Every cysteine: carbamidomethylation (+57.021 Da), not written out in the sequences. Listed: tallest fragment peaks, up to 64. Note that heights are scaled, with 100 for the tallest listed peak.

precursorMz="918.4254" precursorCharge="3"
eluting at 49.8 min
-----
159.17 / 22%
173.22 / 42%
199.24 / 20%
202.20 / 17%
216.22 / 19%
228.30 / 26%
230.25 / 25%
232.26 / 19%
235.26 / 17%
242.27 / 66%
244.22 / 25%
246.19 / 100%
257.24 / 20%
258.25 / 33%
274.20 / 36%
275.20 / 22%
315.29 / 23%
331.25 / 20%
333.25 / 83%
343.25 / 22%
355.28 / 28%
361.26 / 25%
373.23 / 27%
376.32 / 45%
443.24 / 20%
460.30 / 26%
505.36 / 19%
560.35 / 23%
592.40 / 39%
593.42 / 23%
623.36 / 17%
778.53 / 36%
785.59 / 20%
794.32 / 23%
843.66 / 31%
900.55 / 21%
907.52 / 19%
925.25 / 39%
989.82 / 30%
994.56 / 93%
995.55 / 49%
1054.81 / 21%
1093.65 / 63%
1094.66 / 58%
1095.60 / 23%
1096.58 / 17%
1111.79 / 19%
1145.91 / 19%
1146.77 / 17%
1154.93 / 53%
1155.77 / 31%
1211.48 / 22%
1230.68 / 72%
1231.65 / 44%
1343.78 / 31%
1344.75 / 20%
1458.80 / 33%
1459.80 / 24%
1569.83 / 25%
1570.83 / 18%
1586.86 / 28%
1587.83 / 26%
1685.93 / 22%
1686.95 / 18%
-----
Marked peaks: 376.32 y3+ +TQK | 505.36 y4+ +E | 592.40 y5+ +S | 778.53 y6+ +W | 907.52 y7+ +E | 994.56 y8+ +S | 1093.65 y9+ +V | 1230.68 y10+ +H | 1343.78 y11+ +L | 1458.80 y12+ +D | 1586.86 y13+ +Q | 794.32 y13++ | 1685.93 y14+ +V | 843.66 y14++ | 925.25 y15++ +Y | 989.82 y16++ +E | 1154.93 y19++ +SNE | 1211.48 y20++ +L | 173.22 b2+ +TA | 333.25 b3+ +C | 257.24 y2-H2O+ | 1569.83 y13-NH3+ | 159.17 imm W | 995.55 y8+ M+1 | 1231.65 y10+ M+1 | 1344.75 y11+ M+1 | 1459.80 y12+ M+1 | 1570.83 y13-NH3+ M+1 | 1587.83 y13+ M+1 | 1686.95 y14+ M+1
Best candidate: TACLSNEEYVQDLHVSEWSETQK (99%)
Mods: only the fixed ones
Calculated mass: 2752.2286 Da
Share of listed intensity explained: 54%
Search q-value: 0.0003
Stretches of unproven order: T1-A2, S5-E7, T21-K23

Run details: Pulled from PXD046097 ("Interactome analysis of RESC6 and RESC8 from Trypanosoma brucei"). Sample: Trypanosoma brucei. Conditions of this sample: strain: procyclic form 29-13; material: mitochondrial extract; extract: streptavidin pulldown of biotinylated proteins; genotype: RESC8-TurboID, RESC14 RNAi. Digestion enzyme: trypsin. Note that the data were acquired on Orbitrap Fusion Lumos with HCD fragmentation. MS2 resolution: low (0.5 m/z tolerance).